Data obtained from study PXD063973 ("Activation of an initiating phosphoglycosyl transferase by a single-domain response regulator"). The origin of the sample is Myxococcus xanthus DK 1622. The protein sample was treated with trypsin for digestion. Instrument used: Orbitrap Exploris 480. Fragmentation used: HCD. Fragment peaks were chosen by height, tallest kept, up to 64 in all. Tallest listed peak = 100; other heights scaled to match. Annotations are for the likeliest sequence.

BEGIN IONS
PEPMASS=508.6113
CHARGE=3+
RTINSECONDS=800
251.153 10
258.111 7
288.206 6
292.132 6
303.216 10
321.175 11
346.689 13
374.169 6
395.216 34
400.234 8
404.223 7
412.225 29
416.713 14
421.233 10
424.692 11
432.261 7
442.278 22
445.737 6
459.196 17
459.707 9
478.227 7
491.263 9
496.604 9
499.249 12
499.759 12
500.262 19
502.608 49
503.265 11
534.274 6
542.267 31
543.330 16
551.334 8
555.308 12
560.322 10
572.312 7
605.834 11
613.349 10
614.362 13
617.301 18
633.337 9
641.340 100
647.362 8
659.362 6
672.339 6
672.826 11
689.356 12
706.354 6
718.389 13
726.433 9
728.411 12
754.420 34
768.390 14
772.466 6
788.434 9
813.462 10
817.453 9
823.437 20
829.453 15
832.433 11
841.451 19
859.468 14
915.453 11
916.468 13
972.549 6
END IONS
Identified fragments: 303.216 y2 | 404.223 y10³⁺ | 421.233 y7-H2O²⁺ | 432.261 y3 | 502.608 parent-H2O³⁺ | 534.274 b5-H2O | 555.308 y9²⁺ | 560.322 y4 | 605.834 y10²⁺ | 641.340 y11²⁺ | 647.362 b6-H2O | 672.339 y5-NH3 | 689.356 y5 | 718.389 b7-H2O | 788.434 y6 | 817.453 b8-H2O | 841.451 y7-H2O | 859.468 y7 | 972.549 y8
Possible sequences:
1. ELATHLAVEQEKR	0.99
Precursor mass error: +1.1 ppm
Share of listed intensity explained: 36%
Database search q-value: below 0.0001
Residues whose order the peaks leave open: E1-L2, K12-R13